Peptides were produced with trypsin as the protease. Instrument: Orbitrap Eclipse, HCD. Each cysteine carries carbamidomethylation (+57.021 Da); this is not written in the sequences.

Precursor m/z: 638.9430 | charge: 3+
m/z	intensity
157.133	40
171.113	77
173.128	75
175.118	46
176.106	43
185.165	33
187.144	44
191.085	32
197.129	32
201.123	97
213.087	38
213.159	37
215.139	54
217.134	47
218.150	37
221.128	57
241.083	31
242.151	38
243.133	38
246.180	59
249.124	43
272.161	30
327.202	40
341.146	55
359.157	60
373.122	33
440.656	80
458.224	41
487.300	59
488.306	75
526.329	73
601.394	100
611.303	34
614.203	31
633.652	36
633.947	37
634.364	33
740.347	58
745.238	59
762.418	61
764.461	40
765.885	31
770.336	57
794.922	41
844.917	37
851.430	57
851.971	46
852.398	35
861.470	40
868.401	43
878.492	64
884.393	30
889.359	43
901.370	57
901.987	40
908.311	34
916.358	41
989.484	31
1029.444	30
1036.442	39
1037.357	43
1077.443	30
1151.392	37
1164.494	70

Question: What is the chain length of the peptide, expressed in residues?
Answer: 15 residues.

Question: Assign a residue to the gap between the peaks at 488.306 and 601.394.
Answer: Difference 113.088, in line with leucine or isoleucine (L/I) (residue mass 113.084).

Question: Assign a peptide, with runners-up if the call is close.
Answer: MSCHNDYENYIEIVK, probability 0.90

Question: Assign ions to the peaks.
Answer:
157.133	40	n/a
171.113	77	n/a
173.128	75	n/a
175.118	46	n/a
176.106	43	n/a
185.165	33	n/a
187.144	44	n/a
191.085	32	a2
197.129	32	n/a
201.123	97	n/a
213.087	38	n/a
213.159	37	n/a
215.139	54	n/a
217.134	47	n/a
218.150	37	n/a
221.128	57	n/a
241.083	31	n/a
242.151	38	n/a
243.133	38	n/a
246.180	59	y2
249.124	43	n/a
272.161	30	n/a
327.202	40	n/a
341.146	55	n/a
359.157	60	n/a
373.122	33	b6++
440.656	80	n/a
458.224	41	n/a
487.300	59	n/a
488.306	75	y4
526.329	73	n/a
601.394	100	y5
611.303	34	n/a
614.203	31	n/a
633.652	36	n/a
633.947	37	n/a
634.364	33	n/a
740.347	58	n/a
745.238	59	b6
762.418	61	n/a
764.461	40	y6
765.885	31	n/a
770.336	57	n/a
794.922	41	n/a
844.917	37	n/a
851.430	57	n/a
851.971	46	n/a
852.398	35	n/a
861.470	40	y7-NH3
868.401	43	n/a
878.492	64	y7
884.393	30	n/a
889.359	43	n/a
901.370	57	n/a
901.987	40	n/a
908.311	34	b7
916.358	41	n/a
989.484	31	n/a
1029.444	30	n/a
1036.442	39	n/a
1037.357	43	b8
1077.443	30	n/a
1151.392	37	b9
1164.494	70	n/a